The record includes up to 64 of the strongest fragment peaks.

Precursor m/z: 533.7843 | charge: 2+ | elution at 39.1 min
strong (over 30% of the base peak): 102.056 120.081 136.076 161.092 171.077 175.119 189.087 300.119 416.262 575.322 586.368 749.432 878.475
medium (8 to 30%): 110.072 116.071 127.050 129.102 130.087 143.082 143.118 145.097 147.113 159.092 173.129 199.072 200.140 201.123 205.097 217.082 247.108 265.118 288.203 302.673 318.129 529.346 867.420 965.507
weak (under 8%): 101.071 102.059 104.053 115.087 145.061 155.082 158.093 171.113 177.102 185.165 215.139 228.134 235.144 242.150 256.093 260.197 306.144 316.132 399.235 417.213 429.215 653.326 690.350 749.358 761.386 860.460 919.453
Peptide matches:
- TSEYGLQLR: 99%
PTMs: none; Chemical formula: C46H75N13O16; Theoretical neutral mass: 1065.5455 Da; Bonds covered: 8 of 8; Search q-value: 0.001
Assignments: {"175.119": "y1", "288.203": "y2", "416.262": "y3", "529.346": "y4", "586.368": "y5", "749.432": "y6", "878.475": "y7", "965.507": "y8", "189.087": "b2", "318.129": "b3", "158.093": "y1-NH3", "399.235": "y3-NH3", "860.460": "y7-H2O", "171.077": "b2-H2O", "300.119": "b3-H2O", "161.092": "a2", "143.118": "int GL-CO", "171.113": "int GL", "199.072": "int SE-H2O", "217.082": "int SE", "242.150": "int LQ", "101.071": "Imm-Q", "102.056": "Imm-E", "136.076": "Imm-Y"}

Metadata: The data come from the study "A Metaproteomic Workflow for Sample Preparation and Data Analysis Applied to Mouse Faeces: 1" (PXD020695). Sample details: organism: mouse gut metagenome; material: faeces. Peptides were produced with trypsin as the protease. Spectra from Q Exactive HF, fragmentation method HCD.